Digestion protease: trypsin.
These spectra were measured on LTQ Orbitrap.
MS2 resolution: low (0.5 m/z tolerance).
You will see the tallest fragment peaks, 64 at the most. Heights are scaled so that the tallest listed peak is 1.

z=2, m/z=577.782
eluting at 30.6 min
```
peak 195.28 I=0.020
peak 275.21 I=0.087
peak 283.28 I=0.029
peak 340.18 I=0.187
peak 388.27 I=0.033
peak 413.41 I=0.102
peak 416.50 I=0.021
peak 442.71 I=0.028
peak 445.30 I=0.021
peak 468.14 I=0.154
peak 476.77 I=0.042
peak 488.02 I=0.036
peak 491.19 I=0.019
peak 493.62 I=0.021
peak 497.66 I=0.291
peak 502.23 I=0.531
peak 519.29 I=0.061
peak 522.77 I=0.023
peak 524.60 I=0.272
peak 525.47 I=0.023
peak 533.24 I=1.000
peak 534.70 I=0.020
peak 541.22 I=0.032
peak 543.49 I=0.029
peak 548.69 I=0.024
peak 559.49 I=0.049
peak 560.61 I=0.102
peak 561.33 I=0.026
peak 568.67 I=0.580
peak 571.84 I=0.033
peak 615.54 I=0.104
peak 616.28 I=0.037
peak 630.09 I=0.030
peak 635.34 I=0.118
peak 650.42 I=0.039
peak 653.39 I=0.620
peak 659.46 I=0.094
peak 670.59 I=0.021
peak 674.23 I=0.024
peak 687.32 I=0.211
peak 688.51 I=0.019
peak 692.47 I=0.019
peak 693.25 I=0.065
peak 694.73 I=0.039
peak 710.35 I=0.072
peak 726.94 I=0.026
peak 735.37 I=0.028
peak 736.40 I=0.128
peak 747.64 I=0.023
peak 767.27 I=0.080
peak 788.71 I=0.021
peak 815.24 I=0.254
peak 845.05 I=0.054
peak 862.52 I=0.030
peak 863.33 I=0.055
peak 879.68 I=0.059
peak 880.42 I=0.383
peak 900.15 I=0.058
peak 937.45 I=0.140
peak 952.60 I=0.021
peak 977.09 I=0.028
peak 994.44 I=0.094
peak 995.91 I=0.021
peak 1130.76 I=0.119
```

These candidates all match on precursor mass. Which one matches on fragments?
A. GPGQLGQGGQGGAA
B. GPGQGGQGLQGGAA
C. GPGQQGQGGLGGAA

Option C. b and y ions matched: 6 for A, 6 for B and 16 for C.

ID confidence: secure
Peaks accounted for: 275.21 -> y4 | 340.18 -> b4 | 388.27 -> y5 | 445.30 -> y6 | 468.14 -> b5 | 502.23 -> y7 | 568.67 -> precursor-H2O++ | 635.34 -> b7-H2O | 653.39 -> b7 | 687.32 -> y9 | 688.51 -> y9 isotope | 693.25 -> b8-NH3 | 710.35 -> b8 | 767.27 -> b9 | 815.24 -> y10 | 862.52 -> b10-H2O | 863.33 -> b10-NH3 | 880.42 -> b10 | 937.45 -> b11 | 994.44 -> b12